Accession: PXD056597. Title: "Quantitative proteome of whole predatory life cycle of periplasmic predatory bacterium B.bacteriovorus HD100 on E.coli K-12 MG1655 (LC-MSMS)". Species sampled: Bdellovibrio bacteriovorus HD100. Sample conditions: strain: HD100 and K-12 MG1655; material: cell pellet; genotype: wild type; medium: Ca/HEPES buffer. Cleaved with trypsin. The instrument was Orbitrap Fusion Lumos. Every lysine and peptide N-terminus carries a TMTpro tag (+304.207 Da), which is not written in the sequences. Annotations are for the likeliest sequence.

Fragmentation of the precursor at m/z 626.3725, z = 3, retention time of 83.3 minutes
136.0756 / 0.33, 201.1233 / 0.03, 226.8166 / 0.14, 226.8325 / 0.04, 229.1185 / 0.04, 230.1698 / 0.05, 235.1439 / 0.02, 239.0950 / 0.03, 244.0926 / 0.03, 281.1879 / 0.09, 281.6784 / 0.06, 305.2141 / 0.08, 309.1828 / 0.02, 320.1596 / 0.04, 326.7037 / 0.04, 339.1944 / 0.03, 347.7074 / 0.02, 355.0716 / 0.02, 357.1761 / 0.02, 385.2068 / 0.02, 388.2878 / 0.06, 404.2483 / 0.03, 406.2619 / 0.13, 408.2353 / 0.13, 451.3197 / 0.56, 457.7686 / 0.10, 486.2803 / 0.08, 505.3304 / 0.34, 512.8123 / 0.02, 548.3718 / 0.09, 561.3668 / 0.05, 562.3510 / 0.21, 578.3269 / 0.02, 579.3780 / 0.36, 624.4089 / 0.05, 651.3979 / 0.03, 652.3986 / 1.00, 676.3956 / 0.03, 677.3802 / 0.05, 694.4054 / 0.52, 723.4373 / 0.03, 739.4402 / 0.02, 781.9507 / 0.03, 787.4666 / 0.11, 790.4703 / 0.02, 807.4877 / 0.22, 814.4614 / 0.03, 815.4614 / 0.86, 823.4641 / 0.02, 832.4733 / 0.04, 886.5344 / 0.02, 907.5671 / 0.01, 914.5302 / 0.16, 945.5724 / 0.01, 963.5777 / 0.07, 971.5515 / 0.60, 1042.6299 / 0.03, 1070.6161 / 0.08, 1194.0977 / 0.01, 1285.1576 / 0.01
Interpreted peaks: y1 = 451.3197, y2 = 579.3780, y3 = 694.4054, y3²⁺ = 347.7074, y4 = 807.4877, y4²⁺ = 404.2483, y6 = 963.5777, b1 = 406.2619, b2 = 505.3304, b3 = 652.3986, b4 = 815.4614, b5 = 914.5302, b6 = 971.5515, b7 = 1070.6161, y2-H2O = 561.3668, y2-NH3 = 562.3510, y2-NH3²⁺ = 281.6784, y3-H2O = 676.3956, y3-NH3 = 677.3802, y3-NH3²⁺ = 339.1944, y4-NH3 = 790.4703, y6-H2O = 945.5724, a3 = 624.4089, a4 = 787.4666, a5 = 886.5344, a7 = 1042.6299, internal LD-CO = 201.1233, internal LD = 229.1185, internal DQ = 244.0926, internal YVG = 320.1596, internal LDQ = 357.1761, internal GVLD = 385.2068, imm. Y = 136.0756, tag ion = 305.2141
Best hit: TVFYVGVLDQK (high)
Mods: only the fixed ones
Theoretical neutral mass: 1876.0955 Da
Precursor error: +0.1 ppm
Cleavages seen: 10 of 10
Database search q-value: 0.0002
From protein: tRNA-specific adenosine deaminase (tadA, Q6MR63)
Residues: 247-257
Organism: Bdellovibrio bacteriovorus
Measured neutral mass: 1876.096 Da
Residues the ladder does not order: none